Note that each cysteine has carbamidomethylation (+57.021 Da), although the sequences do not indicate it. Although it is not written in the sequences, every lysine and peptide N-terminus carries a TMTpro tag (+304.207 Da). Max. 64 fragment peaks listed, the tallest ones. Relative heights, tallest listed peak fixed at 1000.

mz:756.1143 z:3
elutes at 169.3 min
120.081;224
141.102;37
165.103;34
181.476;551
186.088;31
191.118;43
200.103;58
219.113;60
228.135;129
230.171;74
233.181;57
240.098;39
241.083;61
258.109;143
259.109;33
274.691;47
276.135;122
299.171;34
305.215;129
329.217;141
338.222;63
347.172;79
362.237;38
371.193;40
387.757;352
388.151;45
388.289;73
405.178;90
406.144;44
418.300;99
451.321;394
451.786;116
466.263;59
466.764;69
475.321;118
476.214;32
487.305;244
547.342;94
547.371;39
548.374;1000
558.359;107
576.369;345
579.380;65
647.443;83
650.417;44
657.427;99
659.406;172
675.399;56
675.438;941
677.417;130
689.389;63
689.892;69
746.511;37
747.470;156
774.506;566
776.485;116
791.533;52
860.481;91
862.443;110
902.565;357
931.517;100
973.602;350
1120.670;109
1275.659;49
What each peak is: 451.321: y1 +K | 548.374: y2 +P | 274.691: y2++ | 677.417: y3 +E | 776.485: y4 +V | 362.237: b1 +G | 475.321: b2 +L | 576.369: b3 +T | 675.438: b4 +V | 774.506: b5 +V | 902.565: b6 +Q | 973.602: b7 +A | 1120.670: b8 +F | 659.406: y3-H2O | 558.359: b3-H2O | 657.427: b4-H2O | 647.443: a4 | 746.511: a5 | 191.118: int(AF-CO) | 200.103: int(QA) | 219.113: int(AF) | 228.135: int(VQ) | 240.098: int(QE-H2O) | 258.109: int(QE) | 276.135: int(FQ) | 299.171: int(VQA) | 347.172: int(QAF) | 371.193: int(QEL) | 405.178: int(FQE) | 476.214: int(AFQE) | 120.081: imm(F) | 305.215: whole tag
Ranking:
#1 GLTVVQAFQELVEPK | 0.99
Mods: only the fixed ones; Molecular formula: C92[13C]14H174N20[15N]4O29; Monoisotopic mass: 2265.3230 Da; Intensity explained: 66%; Protein's organism: Mus musculus; Order taken from the database: Q9-L11

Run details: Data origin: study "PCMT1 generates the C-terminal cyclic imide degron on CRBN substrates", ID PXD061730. Species listed for the study: Homo sapiens and Mus musculus. Sample details: run type: fraction series; material: hippocampus; tmt channels: wild type and Crbn knockout mice (4 each); fraction: 4. Enzyme: trypsin. The measurements used Orbitrap Eclipse as the mass spectrometer and HCD for fragmentation.